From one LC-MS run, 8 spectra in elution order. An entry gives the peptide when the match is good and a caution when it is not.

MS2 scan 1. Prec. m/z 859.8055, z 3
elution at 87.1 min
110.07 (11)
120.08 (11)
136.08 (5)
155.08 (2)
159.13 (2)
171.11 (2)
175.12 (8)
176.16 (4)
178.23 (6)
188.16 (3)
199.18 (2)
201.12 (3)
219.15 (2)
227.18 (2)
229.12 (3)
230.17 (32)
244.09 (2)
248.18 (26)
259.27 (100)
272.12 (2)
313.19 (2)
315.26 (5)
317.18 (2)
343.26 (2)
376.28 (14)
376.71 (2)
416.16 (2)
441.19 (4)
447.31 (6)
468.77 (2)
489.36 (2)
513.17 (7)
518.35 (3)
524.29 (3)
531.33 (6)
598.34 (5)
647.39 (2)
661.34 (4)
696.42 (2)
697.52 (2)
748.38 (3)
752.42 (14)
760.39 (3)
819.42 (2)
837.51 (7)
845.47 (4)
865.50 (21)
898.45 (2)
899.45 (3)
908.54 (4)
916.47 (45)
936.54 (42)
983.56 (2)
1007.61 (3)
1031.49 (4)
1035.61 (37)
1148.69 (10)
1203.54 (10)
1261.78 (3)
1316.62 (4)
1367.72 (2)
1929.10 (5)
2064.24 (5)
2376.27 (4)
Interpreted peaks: y1 +R (175.12) | y4 +SYV (524.29) | y5 +H (661.34) | y6 +S (748.38) | y7 +A (819.42) | y8 +P (916.47) | y9 +D (1031.49) | y11 +GD (1203.54) | y12 +I (1316.62) | b4 (598.34) | b6 +PG (752.42) | b7 +L (865.50) | b8 +A (936.54) | b9 +V (1035.61) | b10 +I (1148.69) | b11 +L (1261.78) | y8-H2O (898.45) | y8-NH3 (899.45) | a7 (837.51) | a8 (908.54) | a9 (1007.61) | internal-PG (155.08) | internal-GL (171.11) | internal-IL-CO (199.18) | internal-VT (201.12) | internal-IL (227.18) | immonium H (110.07) | immonium Y (136.08) | cleaved tag (230.17)
Sequence: [TMT6plex]-Q[Ammonia-loss]GVTPGLAVILIGDDPASHSYVR
Probability: 0.70
Lower-ranked matches: anything else (0.30)

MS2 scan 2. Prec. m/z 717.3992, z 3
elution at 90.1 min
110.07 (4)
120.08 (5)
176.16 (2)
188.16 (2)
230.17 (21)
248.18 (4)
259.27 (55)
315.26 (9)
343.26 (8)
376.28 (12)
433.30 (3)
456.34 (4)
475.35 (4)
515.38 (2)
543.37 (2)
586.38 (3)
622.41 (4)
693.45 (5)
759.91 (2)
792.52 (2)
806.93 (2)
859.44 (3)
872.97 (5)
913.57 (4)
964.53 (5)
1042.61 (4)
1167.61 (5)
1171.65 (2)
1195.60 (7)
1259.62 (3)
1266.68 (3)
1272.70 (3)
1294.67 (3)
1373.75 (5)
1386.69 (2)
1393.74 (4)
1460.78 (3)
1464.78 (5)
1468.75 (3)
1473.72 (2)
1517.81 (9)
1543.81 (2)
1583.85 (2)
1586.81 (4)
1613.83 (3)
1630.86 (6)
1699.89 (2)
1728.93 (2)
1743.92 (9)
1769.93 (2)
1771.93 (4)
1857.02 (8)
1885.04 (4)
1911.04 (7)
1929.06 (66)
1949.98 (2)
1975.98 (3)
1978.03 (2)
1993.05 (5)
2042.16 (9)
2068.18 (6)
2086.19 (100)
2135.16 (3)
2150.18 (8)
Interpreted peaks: y1 +K[TMT6plex] (376.28) | y2 +V (475.35) | y3 +F (622.41) | y4 +A (693.45) | y5 +V (792.52) | y7 +E[Cation:Na]V (1042.61) | y9 +TE (1272.70) | y10 +T (1373.75) | y11 +S (1460.78) | b1 +[TMT6plex]-I (343.26) | b2 +L (456.34) | b3 +S (543.37) | y13-CH4SO (1630.86) | b9-CH4SO (1195.60) | b10-CH4SO (1294.67) | b11-CH4SO (1393.74) | b12-CH4SO (1464.78) | a1 (315.26) | a3 (515.38) | p (2150.18) | immonium F (120.08) | cleaved tag (230.17)
Sequence: [TMT6plex]-ILSM[Oxidation]STTEEVVAFVK[TMT6plex] with a sodium ion in place of a proton (+21.982 Da) (unlocalised)
Probability: 0.75
Lower-ranked matches: anything else (0.25)

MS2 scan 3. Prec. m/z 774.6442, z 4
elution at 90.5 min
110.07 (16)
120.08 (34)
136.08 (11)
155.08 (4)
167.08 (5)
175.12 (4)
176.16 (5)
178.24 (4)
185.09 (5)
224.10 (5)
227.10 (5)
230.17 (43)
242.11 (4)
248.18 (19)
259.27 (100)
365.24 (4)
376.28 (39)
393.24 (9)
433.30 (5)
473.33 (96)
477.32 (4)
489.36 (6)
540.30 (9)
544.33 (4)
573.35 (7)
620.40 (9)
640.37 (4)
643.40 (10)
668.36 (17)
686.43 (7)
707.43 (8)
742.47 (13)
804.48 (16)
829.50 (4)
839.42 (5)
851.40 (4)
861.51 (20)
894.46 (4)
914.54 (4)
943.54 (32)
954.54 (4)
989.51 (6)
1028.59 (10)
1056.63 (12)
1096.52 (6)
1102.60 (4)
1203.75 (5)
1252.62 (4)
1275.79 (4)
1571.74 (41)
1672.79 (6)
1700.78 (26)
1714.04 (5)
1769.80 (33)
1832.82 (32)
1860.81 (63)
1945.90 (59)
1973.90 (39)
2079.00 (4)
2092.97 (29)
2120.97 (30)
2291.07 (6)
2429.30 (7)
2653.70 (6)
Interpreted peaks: y1 +K[TMT6plex] (376.28) | y2 +P (473.33) | y3 +F (620.40) | y4 +S (707.43) | y5 +P (804.48) | y6 +G (861.51) | b1 +[TMT6plex]-Y (393.24) | b2 +F (540.30) | b3 +Q (668.36) | b5 +PE (894.46) | b7 +SD (1096.52) | b8 +R (1252.62) | b11 +FGD (1571.74) | b12 +E (1700.78) | b13 +C[Carbamidomethyl] (1860.81) | b14 +L (1973.90) | b15 +F (2120.97) | b17 +IG (2291.07) | a1 (365.24) | a3 (640.37) | a12 (1672.79) | a13 (1832.82) | a14 (1945.90) | a15 (2092.97) | internal-GP (155.08) | internal-PS-H2O (167.08) | internal-PS (185.09) | internal-GPS-H2O (224.10) | internal-PE (227.10) | internal-GPS (242.11) | immonium F (120.08) | immonium Y (136.08) | cleaved tag (230.17)
Sequence: [TMT6plex]-YFQPESDRFGDEC[Carbamidomethyl]LFIGPSFPK[TMT6plex] with an M+1 precursor
Probability: 0.99
Elemental formula: C138[13C]8H210N30[15N]2O40S
Explained intensity: 66%
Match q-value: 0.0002
Species: Bacillus subtilis
Residues the ladder does not order: P4-E5, S6-D7, F9-D11

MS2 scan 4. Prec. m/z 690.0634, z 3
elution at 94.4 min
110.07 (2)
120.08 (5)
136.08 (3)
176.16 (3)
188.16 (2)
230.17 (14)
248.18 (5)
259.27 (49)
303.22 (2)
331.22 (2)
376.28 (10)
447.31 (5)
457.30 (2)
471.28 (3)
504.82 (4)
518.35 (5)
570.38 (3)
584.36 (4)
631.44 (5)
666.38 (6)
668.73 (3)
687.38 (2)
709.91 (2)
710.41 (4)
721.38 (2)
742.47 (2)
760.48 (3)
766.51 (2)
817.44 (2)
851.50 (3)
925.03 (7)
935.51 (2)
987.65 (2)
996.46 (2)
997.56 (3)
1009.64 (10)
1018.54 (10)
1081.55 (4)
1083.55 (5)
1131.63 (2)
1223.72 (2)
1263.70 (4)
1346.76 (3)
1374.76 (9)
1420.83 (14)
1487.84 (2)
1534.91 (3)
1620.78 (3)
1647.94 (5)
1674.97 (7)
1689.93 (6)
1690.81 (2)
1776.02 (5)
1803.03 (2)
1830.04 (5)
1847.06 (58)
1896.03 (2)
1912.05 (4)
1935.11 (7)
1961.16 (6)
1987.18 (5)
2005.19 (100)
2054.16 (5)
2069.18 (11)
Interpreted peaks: y1 +K[TMT6plex] (376.28) | y2 +A (447.31) | y3 +A (518.35) | y4 +L (631.44) | y7^2 +IIE[Cation:Na] (504.82) | y11 (1420.83) | b1 +[TMT6plex]-T (331.22) | b3-CH4SO (471.28) | b4-CH4SO (584.36) | a1 (303.22) | p-CH4SO^3 (668.73) | cleaved tag (230.17)
Sequence: [TMT6plex]-TGM[Oxidation]LPTVDIIELAAK[TMT6plex] with a sodium ion in place of a proton (+21.982 Da) (unlocalised)
Probability: 0.40
Lower-ranked matches: anything else (0.60)

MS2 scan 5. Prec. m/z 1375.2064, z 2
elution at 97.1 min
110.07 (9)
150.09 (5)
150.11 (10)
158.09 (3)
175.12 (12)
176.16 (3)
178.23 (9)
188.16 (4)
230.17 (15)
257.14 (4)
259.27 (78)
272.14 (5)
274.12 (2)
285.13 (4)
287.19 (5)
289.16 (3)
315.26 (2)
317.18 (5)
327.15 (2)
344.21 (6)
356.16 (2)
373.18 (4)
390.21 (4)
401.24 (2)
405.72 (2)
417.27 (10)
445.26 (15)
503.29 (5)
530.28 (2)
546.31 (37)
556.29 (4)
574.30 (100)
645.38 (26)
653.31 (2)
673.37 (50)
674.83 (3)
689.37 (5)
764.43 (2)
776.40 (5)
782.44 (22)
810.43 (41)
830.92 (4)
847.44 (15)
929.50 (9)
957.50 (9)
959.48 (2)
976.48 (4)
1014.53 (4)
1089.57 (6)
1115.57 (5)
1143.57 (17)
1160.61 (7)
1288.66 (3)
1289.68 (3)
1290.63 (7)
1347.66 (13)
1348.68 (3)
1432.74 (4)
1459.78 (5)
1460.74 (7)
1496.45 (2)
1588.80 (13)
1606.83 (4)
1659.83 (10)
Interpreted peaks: y1 +R (175.12) | y2 +N (289.16) | y3 +T (390.21) | y4 +I (503.29) | y5 +W (689.37) | y6 +S (776.40) | y7 +A (847.44) | y8 +E (976.48) | y9 +L (1089.57) | y10 +A (1160.61) | y11 +Q (1288.66) | b1 +[TMT6plex]-G (287.19) | b2 +G (344.21) | b3 +T (445.26) | b4 +E (574.30) | b5 +V (673.37) | b6 +H (810.43) | b7 +F (957.50) | b8 +G (1014.53) | b9 +E (1143.57) | b10 +F (1290.63) | b11 +G (1347.66) | b12 +I (1460.74) | b13 +Q (1588.80) | b14 +A (1659.83) | y1-NH3 (158.09) | y2-NH3 (272.14) | y3-NH3 (373.18) | b4-H2O (556.29) | a3 (417.27) | a4 (546.31) | a5 (645.38) | a6 (782.44) | a7 (929.50) | a9 (1115.57) | a12 (1432.74) | internal-HF-CO (257.14) | internal-SW (274.12) | internal-HF (285.13) | immonium H (110.07) | cleaved tag (230.17) | y11 13C (1289.68)
Sequence: [TMT6plex]-GGTEVHFGEFGIQALEASWITNR with an M+1 precursor
Probability: 0.99
Elemental formula: C121[13C]4H187N32[15N]O37
Explained intensity: 77%
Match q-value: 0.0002
Species: Bacillus subtilis
Residues the ladder does not order: none

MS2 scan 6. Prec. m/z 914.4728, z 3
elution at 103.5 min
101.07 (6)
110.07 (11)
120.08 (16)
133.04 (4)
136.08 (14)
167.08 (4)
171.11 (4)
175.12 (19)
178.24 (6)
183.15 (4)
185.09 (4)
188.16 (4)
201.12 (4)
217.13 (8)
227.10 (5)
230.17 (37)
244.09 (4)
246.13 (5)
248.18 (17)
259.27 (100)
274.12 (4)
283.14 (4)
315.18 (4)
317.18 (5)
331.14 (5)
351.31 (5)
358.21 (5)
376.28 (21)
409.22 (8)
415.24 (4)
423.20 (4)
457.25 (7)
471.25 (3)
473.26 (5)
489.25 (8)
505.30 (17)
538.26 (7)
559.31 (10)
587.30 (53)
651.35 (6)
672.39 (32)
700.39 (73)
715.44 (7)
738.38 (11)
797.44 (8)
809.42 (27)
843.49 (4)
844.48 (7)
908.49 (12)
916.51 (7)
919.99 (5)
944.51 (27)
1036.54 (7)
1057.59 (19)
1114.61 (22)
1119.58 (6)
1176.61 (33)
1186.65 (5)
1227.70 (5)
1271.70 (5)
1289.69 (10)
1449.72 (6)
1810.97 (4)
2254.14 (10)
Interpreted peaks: y1 +R (175.12) | y3 +YA (409.22) | y4 +E (538.26) | y5 +I (651.35) | y6 +S (738.38) | y7 +A (809.42) | y8 +V (908.49) | y9 +Q (1036.54) | b2 +[TMT6plex]-EN (473.26) | b3 +N (587.30) | b4 +I (700.39) | b5 +P (797.44) | b6 +F (944.51) | b7 +L (1057.59) | b8 +G (1114.61) | b9 +I (1227.70) | y5-H2O^2 (317.18) | y10-CH4SO (1119.58) | y11-CH4SO (1176.61) | y12-CH4SO (1289.69) | y13-CH4SO (1449.72) | a3 (559.31) | a4 (672.39) | a6 (916.51) | internal-LG (171.11) | internal-SI (201.12) | internal-IC[Carbamidomethyl]-CO (246.13) | internal-IC[Carbamidomethyl] (274.12) | internal-GIC[Carbamidomethyl] (331.14) | internal-IPF (358.21) | internal-PFLG (415.24) | immonium Q (101.07) | immonium F (120.08) | immonium C(cam) (133.04) | immonium Y (136.08) | cleaved tag (230.17)
Sequence: [TMT6plex]-ENNIPFLGIC[Carbamidomethyl]LGM[Oxidation]QVASIEYAR with an M+1 precursor
Probability: 0.99
Elemental formula: C118[13C]4H195N30[15N]O36S2
Explained intensity: 65%
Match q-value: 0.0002
Species: Bacillus subtilis
Residues the ladder does not order: E1-N2, C10-M13, Y20-A21

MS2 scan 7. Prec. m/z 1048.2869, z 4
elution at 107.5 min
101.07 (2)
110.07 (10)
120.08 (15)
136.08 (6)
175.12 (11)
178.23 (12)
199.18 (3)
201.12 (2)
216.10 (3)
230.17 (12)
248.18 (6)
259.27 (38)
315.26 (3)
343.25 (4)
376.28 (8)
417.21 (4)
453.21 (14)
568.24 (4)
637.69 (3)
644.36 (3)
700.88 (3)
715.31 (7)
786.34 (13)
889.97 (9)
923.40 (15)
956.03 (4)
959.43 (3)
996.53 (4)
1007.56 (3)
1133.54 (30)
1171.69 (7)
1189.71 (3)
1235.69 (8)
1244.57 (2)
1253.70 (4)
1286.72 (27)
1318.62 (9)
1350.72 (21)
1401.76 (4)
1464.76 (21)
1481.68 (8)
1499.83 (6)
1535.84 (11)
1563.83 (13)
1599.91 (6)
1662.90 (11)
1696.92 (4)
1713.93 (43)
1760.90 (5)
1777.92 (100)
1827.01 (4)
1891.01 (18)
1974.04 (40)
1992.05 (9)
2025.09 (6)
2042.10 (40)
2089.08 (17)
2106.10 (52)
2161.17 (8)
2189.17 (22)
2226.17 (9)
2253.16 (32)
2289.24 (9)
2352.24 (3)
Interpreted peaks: y1 +R (175.12) | y3 +YD (453.21) | y4 +D (568.24) | y5 +F (715.31) | y6 +A (786.34) | y7 +H (923.40) | y9 +PL (1133.54) | y11 +GQ (1318.62) | y12 +Y (1481.68) | b1 +[TMT6plex]-L (343.25) | b9 (1235.69) | b10 +N[Deamidated] (1350.72) | b11 +N (1464.76) | b12 +V (1563.83) | b13 +V (1662.90) | b14 +D (1777.92) | b15 +I (1891.01) | b16 +T (1992.05) | b16^2 (996.53) | b17 +N (2106.10) | b18 +F (2253.16) | b19 +V (2352.24) | y10-NH3 (1244.57) | b9-CH4SO (1171.69) | b10-CH4SO (1286.72) | b12-CH4SO (1499.83) | b14-CH4SO (1713.93) | b14-NH3 (1760.90) | b15-CH4SO (1827.01) | b16-H2O (1974.04) | b17-CH4SO (2042.10) | b17-NH3 (2089.08) | b18-CH4SO (2189.17) | a1 (315.26) | a12 (1535.84) | internal-TN (216.10) | immonium Q (101.07) | immonium H (110.07) | immonium F (120.08) | immonium Y (136.08) | cleaved tag (230.17)
Sequence: [TMT6plex]-LM[Oxidation]NAGIRPHN[Deamidated]NVVDITNFVLLEYGQPLHAFDYDR with an M+2 precursor
Probability: 0.80
Lower-ranked matches: [TMT6plex]-LM[Oxidation]NAGIRPHNN[Deamidated]VVDITNFVLLEYGQPLHAFDYDR with an M+2 precursor (0.05); anything else (0.15)
Species: Bacillus subtilis

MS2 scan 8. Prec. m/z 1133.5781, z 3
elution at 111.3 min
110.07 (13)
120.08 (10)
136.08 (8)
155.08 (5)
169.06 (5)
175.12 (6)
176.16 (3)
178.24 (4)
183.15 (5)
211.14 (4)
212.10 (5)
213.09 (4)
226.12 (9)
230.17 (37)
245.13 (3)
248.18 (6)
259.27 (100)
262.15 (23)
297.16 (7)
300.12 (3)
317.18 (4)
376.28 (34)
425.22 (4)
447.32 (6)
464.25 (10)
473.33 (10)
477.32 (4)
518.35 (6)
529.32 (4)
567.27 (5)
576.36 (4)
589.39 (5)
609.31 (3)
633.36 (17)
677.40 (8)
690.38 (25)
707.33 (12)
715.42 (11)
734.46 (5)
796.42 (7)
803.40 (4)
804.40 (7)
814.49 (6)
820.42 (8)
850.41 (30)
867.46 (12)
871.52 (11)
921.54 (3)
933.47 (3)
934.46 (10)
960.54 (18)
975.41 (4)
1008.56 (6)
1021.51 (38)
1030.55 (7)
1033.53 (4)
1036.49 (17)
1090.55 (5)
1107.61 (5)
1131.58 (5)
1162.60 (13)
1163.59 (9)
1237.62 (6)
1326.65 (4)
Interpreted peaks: y1 +K[TMT6plex] (376.28) | y2 +A (447.32) | y3 +A (518.35) | y4 +A (589.39) | y7 +FNA (921.54) | y8 +S (1008.56) | b5 (796.42) | b6 +A (867.46) | b8 +YT (1131.58) | immonium F (120.08) | immonium Y (136.08) | cleaved tag (230.17)
Sequence: [TMT6plex]-FNASFAYTVDGGPLGELEYESFNAAAAK[TMT6plex] with an M+1 precursor
Probability: 0.90
Elemental formula: C150[13C]8H231N33[15N]2O48
Explained intensity: 20%
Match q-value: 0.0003
Species: Bacillus subtilis
Residues the ladder does not order: F1-F5, Y7-T8, V9-E20, F22-A24

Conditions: In terms of species, the sample is from Bacillus subtilis PY79. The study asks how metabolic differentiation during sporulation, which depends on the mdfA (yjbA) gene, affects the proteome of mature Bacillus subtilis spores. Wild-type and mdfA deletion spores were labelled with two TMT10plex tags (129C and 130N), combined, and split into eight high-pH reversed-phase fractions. Sample conditions: strain: PY79; material: mature spores; extract: high pH reversed-phase peptide fraction; fraction: 5. Enzyme: trypsin. For these measurements the instrument was Orbitrap Fusion.